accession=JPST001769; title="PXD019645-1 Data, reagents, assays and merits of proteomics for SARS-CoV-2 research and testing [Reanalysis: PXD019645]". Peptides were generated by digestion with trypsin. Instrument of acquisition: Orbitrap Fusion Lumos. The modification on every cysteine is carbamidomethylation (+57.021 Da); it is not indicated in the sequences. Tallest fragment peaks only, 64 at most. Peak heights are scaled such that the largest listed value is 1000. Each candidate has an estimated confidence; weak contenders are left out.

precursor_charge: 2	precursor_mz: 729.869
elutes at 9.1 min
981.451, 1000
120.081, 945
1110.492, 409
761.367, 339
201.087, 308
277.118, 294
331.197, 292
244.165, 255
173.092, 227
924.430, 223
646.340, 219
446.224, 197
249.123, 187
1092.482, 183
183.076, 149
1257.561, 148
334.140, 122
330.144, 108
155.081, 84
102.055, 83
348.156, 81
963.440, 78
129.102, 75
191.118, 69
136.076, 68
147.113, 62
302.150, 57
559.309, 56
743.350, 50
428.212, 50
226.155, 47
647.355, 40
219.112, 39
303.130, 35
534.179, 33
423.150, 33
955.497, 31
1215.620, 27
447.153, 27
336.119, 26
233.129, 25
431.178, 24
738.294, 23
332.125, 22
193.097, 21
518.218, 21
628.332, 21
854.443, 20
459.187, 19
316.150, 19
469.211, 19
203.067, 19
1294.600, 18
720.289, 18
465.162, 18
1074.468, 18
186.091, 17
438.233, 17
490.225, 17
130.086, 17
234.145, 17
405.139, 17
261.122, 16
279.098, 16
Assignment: KDPYTATMIGFSK (prob. 0.99)
Modified residues: none | Explained intensity: 18% | Bond coverage: 6 of 12 | Measured neutral mass: 1457.723 Da | Order not shown by the fragments: K1-D2, P3-Y4, A6-I9, G10-F11
Ions assigned:
y1	147.113
y2	234.145
y4	438.233
y8	854.443
y9	955.497
y11	1215.620
y1-H2O	129.102
y1-NH3	130.086
b12-H2O	1294.600
imm. F	120.081
imm. Y	136.076